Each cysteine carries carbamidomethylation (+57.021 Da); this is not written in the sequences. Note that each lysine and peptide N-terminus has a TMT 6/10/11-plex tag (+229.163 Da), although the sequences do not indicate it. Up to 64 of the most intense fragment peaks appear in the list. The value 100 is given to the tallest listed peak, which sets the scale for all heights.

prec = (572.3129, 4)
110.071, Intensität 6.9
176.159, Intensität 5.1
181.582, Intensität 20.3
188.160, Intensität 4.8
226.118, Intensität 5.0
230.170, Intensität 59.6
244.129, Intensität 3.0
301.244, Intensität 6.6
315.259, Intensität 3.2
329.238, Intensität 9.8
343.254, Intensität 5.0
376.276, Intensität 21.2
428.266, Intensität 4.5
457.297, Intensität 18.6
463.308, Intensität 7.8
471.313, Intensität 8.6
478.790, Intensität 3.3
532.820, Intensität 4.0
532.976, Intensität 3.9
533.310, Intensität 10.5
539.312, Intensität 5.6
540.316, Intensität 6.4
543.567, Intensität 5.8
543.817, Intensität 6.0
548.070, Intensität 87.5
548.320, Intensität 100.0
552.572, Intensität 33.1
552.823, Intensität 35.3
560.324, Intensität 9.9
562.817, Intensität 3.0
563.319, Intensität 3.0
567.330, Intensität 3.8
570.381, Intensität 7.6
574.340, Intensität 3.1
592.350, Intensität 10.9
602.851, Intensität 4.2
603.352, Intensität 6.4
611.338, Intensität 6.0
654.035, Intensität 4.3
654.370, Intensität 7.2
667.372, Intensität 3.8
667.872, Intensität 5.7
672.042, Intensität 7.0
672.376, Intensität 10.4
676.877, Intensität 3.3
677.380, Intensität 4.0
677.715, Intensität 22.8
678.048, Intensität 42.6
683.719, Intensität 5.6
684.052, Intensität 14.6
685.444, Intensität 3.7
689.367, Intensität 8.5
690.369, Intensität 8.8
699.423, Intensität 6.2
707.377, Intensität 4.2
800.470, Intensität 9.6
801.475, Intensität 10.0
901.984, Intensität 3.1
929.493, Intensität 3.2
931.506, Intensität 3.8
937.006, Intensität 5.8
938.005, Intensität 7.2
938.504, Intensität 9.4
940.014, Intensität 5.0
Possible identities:
1. VQIEREAS[+79.9663]KDESK [high, 99%]
Mods: phosphorylation on S8; Formula: C86[13C]12H168N22[15N]3O34P; Error: -0.5 ppm; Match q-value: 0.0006; Source protein: STEEP1 domain-containing protein (PF3D7_1247200, Q8I4W0); Residues: 31-43; Protein's organism: Plasmodium falciparum; Order taken from the database: E6-S8
Peak assignments:
230.170,tag ion
376.276,y1
457.297,b2
592.350,y3
329.238,b1
689.367,y4-H2O
463.308,y2
570.381,b3
301.244,a1
699.423,b4
667.872,y8-H3PO4^2+ isotope
428.266,b5^2+
707.377,y4
602.851,y7-H3PO4^2+
532.820,y5^2+
667.372,y8-H3PO4^2+
567.330,y6-H3PO4^2+
574.340,y3-H2O
563.319,b8-H3PO4^2+ isotope
562.817,b8-H3PO4^2+

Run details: The analysed material came from Plasmodium falciparum 3D7. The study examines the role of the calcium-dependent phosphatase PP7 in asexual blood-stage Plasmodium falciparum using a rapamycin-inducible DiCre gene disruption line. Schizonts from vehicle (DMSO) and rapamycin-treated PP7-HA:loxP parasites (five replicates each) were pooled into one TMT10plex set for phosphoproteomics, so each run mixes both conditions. Sample conditions: strain: 3D7 DiCre PP7-HA:loxP; material: schizonts (saponin-lysed parasite pellet); medium: RPMI 1640 with Albumax II in human erythrocytes; extract: SMOAC phosphopeptide enrichment, basic reversed-phase fractionation; tmt channels: vehicle (DMSO) vs rapamycin-induced PP7 disruption, 5 each; fraction: fraction 4. The protein sample was treated with trypsin for digestion. Setup: Orbitrap Eclipse, HCD.